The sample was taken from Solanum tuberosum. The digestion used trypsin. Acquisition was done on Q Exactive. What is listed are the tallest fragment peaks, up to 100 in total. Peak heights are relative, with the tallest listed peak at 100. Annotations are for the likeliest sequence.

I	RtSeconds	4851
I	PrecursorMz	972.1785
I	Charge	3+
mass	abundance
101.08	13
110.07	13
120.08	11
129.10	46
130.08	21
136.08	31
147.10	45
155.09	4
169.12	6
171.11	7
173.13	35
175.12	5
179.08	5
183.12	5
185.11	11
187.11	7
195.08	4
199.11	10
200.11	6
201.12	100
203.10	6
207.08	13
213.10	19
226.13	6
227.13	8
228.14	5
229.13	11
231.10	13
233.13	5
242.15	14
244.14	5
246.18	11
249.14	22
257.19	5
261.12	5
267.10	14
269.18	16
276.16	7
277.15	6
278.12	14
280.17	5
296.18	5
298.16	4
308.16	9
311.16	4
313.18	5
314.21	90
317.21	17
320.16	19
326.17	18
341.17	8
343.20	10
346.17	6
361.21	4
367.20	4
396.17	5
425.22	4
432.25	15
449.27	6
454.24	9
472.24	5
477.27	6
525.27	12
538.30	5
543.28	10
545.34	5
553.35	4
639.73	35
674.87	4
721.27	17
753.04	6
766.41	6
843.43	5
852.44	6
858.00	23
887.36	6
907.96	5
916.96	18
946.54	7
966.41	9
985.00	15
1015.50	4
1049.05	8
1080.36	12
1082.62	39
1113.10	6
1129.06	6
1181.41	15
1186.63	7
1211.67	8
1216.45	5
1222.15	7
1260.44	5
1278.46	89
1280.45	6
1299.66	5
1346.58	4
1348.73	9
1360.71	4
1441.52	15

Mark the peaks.
y2 +VK: 246.18
y3 +A: 317.21
y4 +D: 432.25
y5 +L: 545.34
y10: 1082.62
y11 +E: 1211.67
y12 +H: 1348.73
y12(2+): 674.87
y15(2+) +AHE: 843.43
y17(2+) +PW: 985.00
y18(2+) +K: 1049.05
y19(2+) +K: 1113.10
y20(2+) +F: 1186.63
y21(2+) +A: 1222.15
b2 +ET: 231.10
b4 +LQ: 472.24
b5 +A: 543.28
b8 +FKK: 946.54
b14(2+): 852.44
b15(2+) +E: 916.96
b19(2+): 1129.06
b22(2+) +LLD: 1299.66
y1-18: 129.10
b3-18: 326.17
b5-18: 525.27
b15-18(2+): 907.96
a2: 203.10
TLQ internal: 343.20
PVNN internal: 425.22
PVNNL internal: 538.30
H immonium: 110.07
F immonium: 120.08

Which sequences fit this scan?
#1 ETLQAFKKPWAHEHEPVNNLLDAVK, 99%

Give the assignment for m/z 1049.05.
The peak at m/z 1049.05 is assigned to y18(2+), which represents the last 18 residues (KPWAHEHEPVNNLLDAVK), charge 2+.

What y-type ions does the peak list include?
y2, y3, y4, y5, y10, y11, y12, y15, y17, y18, y19, y20 and y21.